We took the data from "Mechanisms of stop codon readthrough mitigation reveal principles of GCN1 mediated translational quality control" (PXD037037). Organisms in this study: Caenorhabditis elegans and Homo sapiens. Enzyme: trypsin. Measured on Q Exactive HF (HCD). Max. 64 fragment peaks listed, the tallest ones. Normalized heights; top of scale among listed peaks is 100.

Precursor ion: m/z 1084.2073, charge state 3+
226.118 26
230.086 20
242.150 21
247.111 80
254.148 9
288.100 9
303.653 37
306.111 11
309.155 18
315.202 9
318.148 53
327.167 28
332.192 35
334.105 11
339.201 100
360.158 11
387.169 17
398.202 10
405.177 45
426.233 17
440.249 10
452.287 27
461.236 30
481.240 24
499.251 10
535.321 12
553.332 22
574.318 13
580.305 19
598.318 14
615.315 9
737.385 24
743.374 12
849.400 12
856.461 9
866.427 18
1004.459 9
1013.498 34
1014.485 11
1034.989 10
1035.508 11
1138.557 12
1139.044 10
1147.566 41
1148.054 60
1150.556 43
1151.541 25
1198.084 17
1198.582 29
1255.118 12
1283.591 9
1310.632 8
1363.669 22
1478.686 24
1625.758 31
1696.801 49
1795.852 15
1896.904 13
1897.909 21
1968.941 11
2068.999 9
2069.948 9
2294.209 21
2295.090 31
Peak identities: internal PQ at 226.118; internal LQ at 242.150; b2 at 247.111; b3-CH4SO at 254.148; internal M[+15.9949]AS-H2O at 288.100; internal M[+15.9949]AS at 306.111; internal TPQ-H2O at 309.155; b3 at 318.148; internal TPQ at 327.167; y3 at 332.192; internal PLQ at 339.201; b4-H2O at 387.169; internal PQTA at 398.202; b4 at 405.177; internal SPLQ at 426.233; internal QITP at 440.249; internal PLQI at 452.287; y4 at 461.236; internal PQTAT at 499.251; internal PLQIT at 553.332; y5 at 574.318; internal PQTATV at 598.318; b6 at 615.315; y6 at 737.385; b7 at 743.374; y7-NH3 at 849.400; b8 at 856.461; y7 at 866.427; y8 at 1013.498; y18++ at 1034.989; y20-H2O++ at 1138.557; y20-NH3++ at 1139.044; y20++ at 1147.566; y9 at 1150.556; y21++ at 1198.084; y21++ M+1 at 1198.582; y11 at 1363.669; y12 at 1478.686; y13 at 1625.758; y14 at 1696.801; y15 at 1795.852; y16 at 1896.904; y16 M+1 at 1897.909; y18 at 2068.999
Candidates:
1. VM[+15.9949]ASPLQITPQTATVAFDNVHFEYIEGQK: high
Modified residues: oxidation on M2
Theoretical neutral mass: 3249.6016 Da
Bonds covered: 21 of 28
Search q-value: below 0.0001
Source protein: Iron-sulfur clusters transporter ABCB7, mitochondrial (ABCB7, O75027)
Organism: Homo sapiens
Precursor neutral mass: 3249.600 Da
Order not fixed by the main ion series: V1-M2, P5-L6, P10-Q11, T12-A13, N19-V20, G27-K29